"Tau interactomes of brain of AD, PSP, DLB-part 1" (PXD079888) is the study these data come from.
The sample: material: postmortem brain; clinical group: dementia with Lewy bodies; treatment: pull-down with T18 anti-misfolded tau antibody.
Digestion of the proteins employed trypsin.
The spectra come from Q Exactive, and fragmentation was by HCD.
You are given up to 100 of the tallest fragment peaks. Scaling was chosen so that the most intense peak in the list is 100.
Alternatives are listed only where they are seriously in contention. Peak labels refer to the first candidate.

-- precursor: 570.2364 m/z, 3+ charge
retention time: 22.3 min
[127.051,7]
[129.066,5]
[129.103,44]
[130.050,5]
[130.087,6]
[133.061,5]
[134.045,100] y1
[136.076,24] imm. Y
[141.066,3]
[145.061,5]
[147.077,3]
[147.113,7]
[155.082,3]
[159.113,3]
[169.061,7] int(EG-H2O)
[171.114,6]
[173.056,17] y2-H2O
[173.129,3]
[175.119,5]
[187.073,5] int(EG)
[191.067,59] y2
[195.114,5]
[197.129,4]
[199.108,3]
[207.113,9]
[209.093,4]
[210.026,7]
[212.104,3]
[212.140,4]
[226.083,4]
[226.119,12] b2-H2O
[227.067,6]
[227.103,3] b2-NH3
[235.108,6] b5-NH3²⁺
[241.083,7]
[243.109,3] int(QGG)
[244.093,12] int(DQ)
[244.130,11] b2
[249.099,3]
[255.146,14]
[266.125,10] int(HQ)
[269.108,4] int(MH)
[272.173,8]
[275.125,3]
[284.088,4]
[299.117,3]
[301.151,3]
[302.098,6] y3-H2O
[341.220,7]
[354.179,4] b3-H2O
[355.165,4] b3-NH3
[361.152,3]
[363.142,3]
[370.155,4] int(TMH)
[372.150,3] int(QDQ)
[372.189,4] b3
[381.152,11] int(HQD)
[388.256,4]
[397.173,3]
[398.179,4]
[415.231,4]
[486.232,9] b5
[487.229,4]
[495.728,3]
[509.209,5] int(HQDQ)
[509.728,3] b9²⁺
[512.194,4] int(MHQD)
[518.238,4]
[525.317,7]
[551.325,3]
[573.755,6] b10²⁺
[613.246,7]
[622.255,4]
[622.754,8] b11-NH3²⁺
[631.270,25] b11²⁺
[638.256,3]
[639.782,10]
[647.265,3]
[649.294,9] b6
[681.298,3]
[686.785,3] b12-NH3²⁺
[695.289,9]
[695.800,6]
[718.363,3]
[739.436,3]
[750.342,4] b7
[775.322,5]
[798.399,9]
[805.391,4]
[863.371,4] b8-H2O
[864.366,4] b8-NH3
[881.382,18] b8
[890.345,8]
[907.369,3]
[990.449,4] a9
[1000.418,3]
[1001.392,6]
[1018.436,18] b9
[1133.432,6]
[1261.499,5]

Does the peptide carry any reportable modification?
No modification to report.

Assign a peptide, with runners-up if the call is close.
KDQGGYTMHQDQEGD - confident

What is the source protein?
Microtubule-associated protein tau (MAPT, P10636), residues 24 to 38.

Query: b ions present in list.
b2, b3, b5, b6, b7, b8, b9, b10 and b11.